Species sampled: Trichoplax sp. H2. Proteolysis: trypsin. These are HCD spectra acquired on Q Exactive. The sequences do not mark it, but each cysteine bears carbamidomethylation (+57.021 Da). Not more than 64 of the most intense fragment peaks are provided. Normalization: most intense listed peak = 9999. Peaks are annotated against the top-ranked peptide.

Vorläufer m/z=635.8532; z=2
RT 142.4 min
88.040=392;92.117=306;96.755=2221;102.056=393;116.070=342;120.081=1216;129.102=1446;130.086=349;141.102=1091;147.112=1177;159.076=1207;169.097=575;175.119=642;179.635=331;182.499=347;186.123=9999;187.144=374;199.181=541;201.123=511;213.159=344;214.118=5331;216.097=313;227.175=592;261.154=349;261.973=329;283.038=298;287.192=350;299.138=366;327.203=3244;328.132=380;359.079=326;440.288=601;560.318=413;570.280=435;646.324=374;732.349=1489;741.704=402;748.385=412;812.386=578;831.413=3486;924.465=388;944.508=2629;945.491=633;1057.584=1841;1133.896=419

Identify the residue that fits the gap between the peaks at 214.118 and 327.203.
That is a gap of 113.085, so it matches leucine or isoleucine (L/I) (residue mass 113.084).

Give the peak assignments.
147.112 = y1 +K, 732.349 = y6, 831.413 = y7 +V, 944.508 = y8 +L, 1057.584 = y9 +L, 214.118 = b2 +NV, 327.203 = b3 +L, 440.288 = b4 +L, 129.102 = y1-H2O, 130.086 = y1-NH3, 186.123 = a2, 199.181 = int(LL-CO), 213.159 = int(VL), 227.175 = int(LL), 102.056 = immonium E

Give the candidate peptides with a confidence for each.
NVLLVEENNVK
Assignment confidence: 99%
Close rivals: n/a

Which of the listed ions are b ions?
b2, b3 and b4.

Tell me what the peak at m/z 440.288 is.
m/z 440.288 is assigned as b4, that is, the first 4 residues (NVLL), charge 1+.